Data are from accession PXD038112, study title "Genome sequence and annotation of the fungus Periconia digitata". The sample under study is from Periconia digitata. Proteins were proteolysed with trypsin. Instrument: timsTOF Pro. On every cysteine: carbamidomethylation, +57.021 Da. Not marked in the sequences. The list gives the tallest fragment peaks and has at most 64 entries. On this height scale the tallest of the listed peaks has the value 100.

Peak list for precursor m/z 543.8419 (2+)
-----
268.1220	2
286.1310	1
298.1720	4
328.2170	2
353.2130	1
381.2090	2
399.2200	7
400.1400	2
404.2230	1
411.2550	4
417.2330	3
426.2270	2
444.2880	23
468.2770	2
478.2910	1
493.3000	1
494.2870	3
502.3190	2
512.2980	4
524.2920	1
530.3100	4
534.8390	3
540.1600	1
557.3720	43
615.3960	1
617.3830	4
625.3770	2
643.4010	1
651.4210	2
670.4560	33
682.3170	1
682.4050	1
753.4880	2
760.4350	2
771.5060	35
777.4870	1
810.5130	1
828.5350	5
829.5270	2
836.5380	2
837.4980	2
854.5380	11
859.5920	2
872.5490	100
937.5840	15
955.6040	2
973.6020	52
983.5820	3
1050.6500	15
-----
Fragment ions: 444.2880 y4, 557.3720 y5, 670.4560 y6, 771.5060 y7, 872.5490 y8, 973.6020 y9, 417.2330 b4, 530.3100 b5, 643.4010 b6, 753.4880 y7-18, 854.5380 y8-18, 955.6040 y9-18, 478.2910 y9-18^2, 298.1720 b3-18, 399.2200 b4-18, 512.2980 b5-18, 625.3770 b6-18, 682.4050 b7-18, 502.3190 a5, 534.8390 precursor-18^2
Ranking:
  ITTTLLGVLR | 0.99
Modifications: none
Share of listed intensity explained: 80%
Bonds covered: 6 of 9
From protein: acetyl-CoA C-acetyltransferase (PDIGIT_LOCUS2014, A0A9W4U300)
Species: Periconia digitata
Precursor neutral mass: 1085.669 Da